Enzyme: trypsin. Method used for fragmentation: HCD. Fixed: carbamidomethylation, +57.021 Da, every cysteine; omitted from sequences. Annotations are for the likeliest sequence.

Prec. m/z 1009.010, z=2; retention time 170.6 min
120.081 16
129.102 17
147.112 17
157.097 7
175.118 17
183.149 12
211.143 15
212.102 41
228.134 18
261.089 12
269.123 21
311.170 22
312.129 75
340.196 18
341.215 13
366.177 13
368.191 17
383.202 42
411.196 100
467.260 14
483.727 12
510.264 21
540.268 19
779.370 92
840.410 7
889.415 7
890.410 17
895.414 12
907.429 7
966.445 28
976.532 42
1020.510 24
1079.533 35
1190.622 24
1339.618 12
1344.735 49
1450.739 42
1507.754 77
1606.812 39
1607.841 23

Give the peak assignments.
120.081	immonium F
129.102	y1-H2O
147.112	y1
157.097	VG internal
212.102	PN internal
311.170	PNV internal
312.129	b3
383.202	a4
411.196	b4
467.260	PNVVG internal
510.264	b5
779.370	y7
889.415	y8-H2O
890.410	y8-NH3
907.429	y8
1020.510	y9
1190.622	y11
1450.739	y13
1507.754	y14
1606.812	y15

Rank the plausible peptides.
(carb)-GPNVVGPYGLLQPFADAMK (0.99)